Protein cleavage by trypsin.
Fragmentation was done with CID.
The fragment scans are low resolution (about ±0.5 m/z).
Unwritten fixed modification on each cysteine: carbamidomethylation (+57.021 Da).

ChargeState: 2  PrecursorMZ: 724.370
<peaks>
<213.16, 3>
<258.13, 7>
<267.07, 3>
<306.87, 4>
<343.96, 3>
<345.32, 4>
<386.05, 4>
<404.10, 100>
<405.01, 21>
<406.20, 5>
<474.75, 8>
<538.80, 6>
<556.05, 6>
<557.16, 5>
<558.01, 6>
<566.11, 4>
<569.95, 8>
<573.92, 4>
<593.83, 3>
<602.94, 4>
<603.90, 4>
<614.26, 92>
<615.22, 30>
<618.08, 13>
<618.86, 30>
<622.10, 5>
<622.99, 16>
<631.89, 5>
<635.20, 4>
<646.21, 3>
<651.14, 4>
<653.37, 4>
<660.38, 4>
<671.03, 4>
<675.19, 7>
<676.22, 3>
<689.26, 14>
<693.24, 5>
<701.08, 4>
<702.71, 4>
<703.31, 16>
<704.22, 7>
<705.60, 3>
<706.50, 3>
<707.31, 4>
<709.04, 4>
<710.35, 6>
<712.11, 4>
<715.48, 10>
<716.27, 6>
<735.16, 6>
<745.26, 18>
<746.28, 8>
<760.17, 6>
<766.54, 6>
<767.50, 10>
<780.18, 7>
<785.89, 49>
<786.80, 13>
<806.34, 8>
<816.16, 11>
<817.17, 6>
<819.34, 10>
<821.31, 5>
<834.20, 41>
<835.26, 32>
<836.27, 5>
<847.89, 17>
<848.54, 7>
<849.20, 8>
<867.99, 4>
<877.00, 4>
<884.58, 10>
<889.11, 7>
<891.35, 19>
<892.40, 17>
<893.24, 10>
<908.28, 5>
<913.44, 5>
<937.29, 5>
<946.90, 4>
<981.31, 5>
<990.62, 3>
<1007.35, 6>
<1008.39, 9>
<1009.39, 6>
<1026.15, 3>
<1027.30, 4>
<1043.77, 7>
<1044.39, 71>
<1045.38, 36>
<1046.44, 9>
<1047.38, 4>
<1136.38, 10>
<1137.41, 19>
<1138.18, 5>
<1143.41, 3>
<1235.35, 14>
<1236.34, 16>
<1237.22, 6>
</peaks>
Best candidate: LVVEDFMPLPCK
Confidence: 99%
Chemical formula: C66H106N14O18S2; Calculated monoisotopic mass: 1446.7251 Da; Cleavages seen: 6 of 11; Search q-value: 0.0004; Precursor neutral mass: 1446.725 Da; Order not shown by the fragments: L1-V2, D5-F6, P8-L9, P10-K12
Identified fragments:
* 213.16 = b2
* 386.05 = y3-H2O
* 404.10 = y3
* 405.01 = y3 13C
* 614.26 = y5
* 615.22 = y5 13C
* 618.08 = y10^2
* 703.31 = b6
* 704.22 = b6 13C
* 715.48 = precursor-H2O^2
* 745.26 = y6
* 746.28 = y6 13C
* 806.34 = a7
* 834.20 = b7
* 913.44 = b8-H2O
* 1007.35 = y8
* 1044.39 = b9
* 1045.38 = b9 13C
* 1136.38 = y9
* 1235.35 = y10